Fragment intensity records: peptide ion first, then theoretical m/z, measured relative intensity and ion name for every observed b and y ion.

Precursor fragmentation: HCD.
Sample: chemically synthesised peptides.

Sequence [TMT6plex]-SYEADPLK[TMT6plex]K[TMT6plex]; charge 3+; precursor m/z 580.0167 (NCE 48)
Masse 317.202, Int. 100.0 [b1] / Masse 367.270, Int. 9.0 [y2²⁺] / Masse 376.276, Int. 94.0 [y1]
Masse 423.812, Int. 8.0 [y3²⁺] / Masse 472.339, Int. 93.0 [y4²⁺] / Masse 480.266, Int. 35.0 [b2]
Masse 529.852, Int. 2.0 [y5²⁺] / Masse 565.371, Int. 2.0 [y6²⁺] / Masse 609.308, Int. 61.0 [b3]
Masse 629.892, Int. 1.0 [y7²⁺] / Masse 680.345, Int. 21.0 [b4] / Masse 711.424, Int. 2.0 [y8²⁺]
Masse 733.534, Int. 8.0 [y2] / Masse 795.372, Int. 85.0 [b5] / Masse 846.618, Int. 3.0 [y3]
Masse 892.425, Int. 3.0 [b6] / Masse 943.670, Int. 11.0 [y4] / Masse 1005.509, Int. 2.0 [b7]

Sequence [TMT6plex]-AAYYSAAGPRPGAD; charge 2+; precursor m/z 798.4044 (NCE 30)
Masse 262.103, Int. 1.0 [y3] / Masse 301.207, Int. 57.0 [b1] / Masse 359.156, Int. 51.0 [y4]
Masse 372.244, Int. 52.0 [b2] / Masse 535.308, Int. 39.0 [b3] / Masse 612.310, Int. 12.0 [y6]
Masse 619.330, Int. 100.0 [b10²⁺] / Masse 669.331, Int. 17.0 [y7] / Masse 696.367, Int. 5.0 [b12²⁺]
Masse 698.371, Int. 19.0 [b4] / Masse 731.886, Int. 62.0 [b13²⁺] / Masse 740.369, Int. 15.0 [y8]
Masse 785.403, Int. 14.0 [b5] / Masse 811.406, Int. 14.0 [y9] / Masse 856.440, Int. 20.0 [b6]
Masse 898.438, Int. 22.0 [y10] / Masse 927.477, Int. 24.0 [b7] / Masse 984.499, Int. 15.0 [b8]
Masse 1061.501, Int. 24.0 [y11] / Masse 1224.564, Int. 21.0 [y12] / Masse 1295.601, Int. 24.0 [y13]

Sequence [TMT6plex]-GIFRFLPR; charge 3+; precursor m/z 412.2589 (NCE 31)
Masse 136.589, Int. 4.0 [y2²⁺] / Masse 175.119, Int. 42.0 [y1] / Masse 193.132, Int. 1.0 [y3²⁺]
Masse 266.666, Int. 3.0 [y4²⁺] / Masse 272.172, Int. 72.0 [y2] / Masse 287.192, Int. 14.0 [b1]
Masse 344.716, Int. 5.0 [y5²⁺] / Masse 352.226, Int. 70.0 [b4²⁺] / Masse 385.256, Int. 35.0 [y3]
Masse 400.276, Int. 85.0 [b2] / Masse 418.250, Int. 8.0 [y6²⁺] / Masse 425.760, Int. 37.0 [b5²⁺]
Masse 474.793, Int. 5.0 [y7²⁺] / Masse 482.303, Int. 79.0 [b6²⁺] / Masse 532.324, Int. 100.0 [y4]
Masse 547.344, Int. 32.0 [b3] / Masse 688.425, Int. 2.0 [y5] / Masse 835.494, Int. 2.0 [y6]
Masse 850.514, Int. 2.0 [b5]

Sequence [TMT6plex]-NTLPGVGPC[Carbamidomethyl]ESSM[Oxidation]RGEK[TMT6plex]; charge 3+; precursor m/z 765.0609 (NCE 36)
Masse 344.213, Int. 29.8 [b1] / Masse 359.724, Int. 8.8 [y4²⁺] / Masse 376.276, Int. 19.3 [y1]
Masse 445.261, Int. 66.7 [b2] / Masse 505.318, Int. 5.3 [y2] / Masse 520.274, Int. 10.5 [y7²⁺]
Masse 558.345, Int. 100.0 [b3] / Masse 562.340, Int. 22.8 [y3] / Masse 655.398, Int. 1.8 [b4]
Masse 712.419, Int. 21.1 [b5] / Masse 718.441, Int. 1.8 [y4] / Masse 741.848, Int. 8.8 [y11²⁺]
Masse 791.382, Int. 3.5 [y12²⁺] / Masse 811.488, Int. 31.6 [b6] / Masse 819.893, Int. 3.5 [y13²⁺]
Masse 868.419, Int. 35.1 [y14²⁺] / Masse 924.961, Int. 5.3 [y15²⁺] / Masse 1125.592, Int. 1.8 [b9]
Masse 1254.635, Int. 7.0 [b10] / Masse 1341.667, Int. 1.8 [b11] / Masse 1482.688, Int. 1.8 [y11]
Masse 1735.830, Int. 1.8 [y14]

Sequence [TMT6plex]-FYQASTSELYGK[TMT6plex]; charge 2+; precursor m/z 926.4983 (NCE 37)
Masse 376.276, Int. 48.0 [y1] / Masse 377.239, Int. 100.0 [b1] / Masse 433.297, Int. 87.0 [y2]
Masse 540.302, Int. 64.0 [b2] / Masse 596.361, Int. 67.0 [y3] / Masse 668.361, Int. 87.0 [b3]
Masse 709.445, Int. 43.0 [y4] / Masse 738.383, Int. 1.0 [y11²⁺] / Masse 739.398, Int. 47.0 [b4]
Masse 826.430, Int. 30.0 [b5] / Masse 838.487, Int. 16.0 [y5] / Masse 925.519, Int. 25.0 [y6]
Masse 927.477, Int. 86.0 [b6] / Masse 1014.509, Int. 17.0 [b7] / Masse 1026.567, Int. 20.0 [y7]
Masse 1113.599, Int. 35.0 [y8] / Masse 1143.552, Int. 44.0 [b8] / Masse 1184.636, Int. 32.0 [y9]
Masse 1256.636, Int. 24.0 [b9] / Masse 1312.695, Int. 13.0 [y10] / Masse 1419.699, Int. 10.0 [b10]
Masse 1475.758, Int. 17.0 [y11] / Masse 1476.721, Int. 18.0 [b11]

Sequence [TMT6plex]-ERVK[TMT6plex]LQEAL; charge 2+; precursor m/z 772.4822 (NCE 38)
Masse 132.102, Int. 3.0 [y1] / Masse 203.139, Int. 3.0 [y2] / Masse 359.213, Int. 6.0 [b1]
Masse 486.324, Int. 13.0 [b4²⁺] / Masse 515.314, Int. 10.0 [b2] / Masse 542.866, Int. 13.0 [b5²⁺]
Masse 593.379, Int. 31.0 [y8²⁺] / Masse 606.895, Int. 37.0 [b6²⁺] / Masse 614.382, Int. 2.0 [b3]
Masse 671.416, Int. 100.0 [b7²⁺] / Masse 706.935, Int. 42.0 [b8²⁺] / Masse 930.582, Int. 5.0 [y6]
Masse 1029.651, Int. 10.0 [y7] / Masse 1185.752, Int. 4.0 [y8]

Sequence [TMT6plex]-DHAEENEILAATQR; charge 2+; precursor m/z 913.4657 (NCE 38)
Masse 175.119, Int. 44.9 [y1] / Masse 303.178, Int. 11.6 [y2] / Masse 345.197, Int. 100.0 [b1]
Masse 404.225, Int. 7.2 [y3] / Masse 475.262, Int. 11.6 [y4] / Masse 482.256, Int. 49.3 [b2]
Masse 527.736, Int. 73.9 [b7²⁺] / Masse 546.299, Int. 15.9 [y5] / Masse 553.293, Int. 30.4 [b3]
Masse 584.278, Int. 14.5 [b8²⁺] / Masse 640.820, Int. 2.9 [b9²⁺] / Masse 659.383, Int. 13.0 [y6]
Masse 682.336, Int. 21.7 [b4] / Masse 741.371, Int. 7.2 [y13²⁺] / Masse 772.468, Int. 14.5 [y7]
Masse 811.378, Int. 14.5 [b5] / Masse 901.510, Int. 8.7 [y8] / Masse 925.421, Int. 8.7 [b6]
Masse 1015.553, Int. 14.5 [y9] / Masse 1054.464, Int. 20.3 [b7] / Masse 1144.596, Int. 11.6 [y10]
Masse 1167.548, Int. 10.1 [b8] / Masse 1273.638, Int. 10.1 [y11] / Masse 1280.632, Int. 4.3 [b9]
Masse 1344.675, Int. 13.0 [y12] / Masse 1351.669, Int. 2.9 [b10] / Masse 1481.734, Int. 27.5 [y13]
Masse 1651.812, Int. 2.9 [b13]

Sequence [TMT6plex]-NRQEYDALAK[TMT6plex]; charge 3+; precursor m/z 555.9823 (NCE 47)
Masse 250.661, Int. 20.0 [b2²⁺] / Masse 344.213, Int. 14.0 [b1] / Masse 376.276, Int. 81.0 [y1]
Masse 379.211, Int. 26.0 [b4²⁺] / Masse 447.313, Int. 76.0 [y2] / Masse 460.743, Int. 6.0 [b5²⁺]
Masse 500.314, Int. 23.0 [b2] / Masse 518.256, Int. 100.0 [b6²⁺] / Masse 553.775, Int. 13.0 [b7²⁺]
Masse 560.397, Int. 21.0 [y3] / Masse 610.317, Int. 13.0 [b8²⁺] / Masse 631.434, Int. 20.0 [y4]
Masse 746.461, Int. 8.0 [y5] / Masse 757.415, Int. 8.0 [b4] / Masse 1035.506, Int. 38.0 [b6]

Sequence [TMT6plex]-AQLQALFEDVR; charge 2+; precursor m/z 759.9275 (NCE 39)
Masse 175.119, Int. 18.0 [y1] / Masse 274.187, Int. 100.0 [y2] / Masse 301.207, Int. 13.0 [b1]
Masse 389.214, Int. 5.0 [y3] / Masse 429.266, Int. 18.0 [b2] / Masse 542.350, Int. 10.0 [b3]
Masse 665.325, Int. 2.0 [y5] / Masse 670.409, Int. 14.0 [b4] / Masse 741.446, Int. 17.0 [b5]
Masse 778.409, Int. 2.0 [y6] / Masse 849.446, Int. 3.0 [y7] / Masse 854.530, Int. 10.0 [b6]
Masse 977.505, Int. 3.0 [y8] / Masse 1001.598, Int. 2.0 [b7] / Masse 1090.589, Int. 3.0 [y9]
Masse 1130.641, Int. 2.0 [b8] / Masse 1218.648, Int. 3.0 [y10] / Masse 1245.668, Int. 11.0 [b9]

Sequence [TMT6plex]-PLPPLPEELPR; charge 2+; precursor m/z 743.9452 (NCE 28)
Masse 175.119, Int. 4.0 [y1] / Masse 272.172, Int. 5.0 [y2] / Masse 327.223, Int. 3.0 [b1]
Masse 385.256, Int. 18.0 [y3] / Masse 440.307, Int. 100.0 [b2] / Masse 514.298, Int. 15.0 [y4]
Masse 524.295, Int. 6.0 [y9²⁺] / Masse 740.394, Int. 6.0 [y6] / Masse 747.497, Int. 13.0 [b5]
Masse 950.531, Int. 7.0 [y8] / Masse 973.592, Int. 8.0 [b7] / Masse 1047.583, Int. 68.0 [y9]
Masse 1102.635, Int. 10.0 [b8] / Masse 1160.667, Int. 2.0 [y10] / Masse 1215.719, Int. 4.0 [b9]

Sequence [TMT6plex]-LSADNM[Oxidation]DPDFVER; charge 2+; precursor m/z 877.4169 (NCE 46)
Masse 175.119, Int. 100.0 [y1] / Masse 304.162, Int. 12.0 [y2] / Masse 343.254, Int. 46.0 [b1]
Masse 403.230, Int. 7.0 [y3] / Masse 430.286, Int. 33.0 [b2] / Masse 501.323, Int. 12.0 [b3]
Masse 550.298, Int. 69.0 [y4] / Masse 616.350, Int. 43.0 [b4] / Masse 665.325, Int. 3.0 [y5]
Masse 730.393, Int. 13.0 [b5] / Masse 762.378, Int. 42.0 [y6]

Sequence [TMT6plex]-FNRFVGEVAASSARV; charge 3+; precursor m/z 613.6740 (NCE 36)
Masse 118.086, Int. 7.7 [y1] / Masse 324.195, Int. 38.5 [b3²⁺] / Masse 377.239, Int. 11.5 [b1]
Masse 397.729, Int. 7.7 [b4²⁺] / Masse 432.257, Int. 7.7 [y4] / Masse 447.263, Int. 7.7 [b5²⁺]
Masse 475.774, Int. 7.7 [b6²⁺] / Masse 519.289, Int. 26.9 [y5] / Masse 540.295, Int. 57.7 [b7²⁺]
Masse 589.830, Int. 34.6 [b8²⁺] / Masse 590.326, Int. 69.2 [y6] / Masse 625.348, Int. 61.5 [b9²⁺]
Masse 660.867, Int. 42.3 [b10²⁺] / Masse 661.363, Int. 100.0 [y7] / Masse 704.383, Int. 30.8 [b11²⁺]
Masse 731.892, Int. 7.7 [y14²⁺] / Masse 747.899, Int. 15.4 [b12²⁺] / Masse 760.431, Int. 30.8 [y8]
Masse 783.417, Int. 19.2 [b13²⁺] / Masse 889.474, Int. 7.7 [y9] / Masse 946.495, Int. 23.1 [y10]
Masse 1045.564, Int. 7.7 [y11] / Masse 1079.583, Int. 3.8 [b7] / Masse 1192.632, Int. 7.7 [y12]